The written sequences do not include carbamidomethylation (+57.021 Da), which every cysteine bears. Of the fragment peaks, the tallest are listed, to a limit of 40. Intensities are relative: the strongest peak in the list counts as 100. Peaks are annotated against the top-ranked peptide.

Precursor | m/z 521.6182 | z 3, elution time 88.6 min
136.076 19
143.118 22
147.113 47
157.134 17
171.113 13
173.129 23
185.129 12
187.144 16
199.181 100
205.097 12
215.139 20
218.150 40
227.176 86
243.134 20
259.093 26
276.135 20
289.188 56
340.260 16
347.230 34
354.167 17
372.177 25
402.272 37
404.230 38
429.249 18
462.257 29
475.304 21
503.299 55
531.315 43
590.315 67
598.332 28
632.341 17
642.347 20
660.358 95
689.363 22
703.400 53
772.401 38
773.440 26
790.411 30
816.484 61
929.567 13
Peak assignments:
int. AV-CO	143.12
y1	147.11
int. IA-CO	157.13
int. AV	171.11
int. IA	185.13
int. TL-CO	187.14
int. GF	205.10
int. TL	215.14
y2	218.15
int. LE	243.13
int. EE	259.09
int. GFA	276.14
y3	289.19
int. LEE-H2O	354.17
int. LEE	372.18
y4	402.27
b4	404.23
a5	475.30
b5	503.30
y5	531.32
b6	632.34
y6-H2O	642.35
y6	660.36
b7	689.36
b8-H2O	772.40
y7	773.44
b8	790.41
Matches:
  KGFAVEGTLEEIAAK, 99%
Chemical formula: C70H115N17O23
Precursor mass error: -1.5 ppm
Measured neutral mass: 1561.833 Da
Residues the ladder does not order: K1-A4

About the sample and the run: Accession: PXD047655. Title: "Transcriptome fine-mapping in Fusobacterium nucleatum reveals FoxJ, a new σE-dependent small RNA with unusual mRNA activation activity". Organism of origin: Fusobacterium nucleatum subsp. nucleatum ATCC 23726. Enzyme used for proteolysis: trypsin. The instrument in this experiment was Orbitrap Fusion; ions were fragmented by HCD.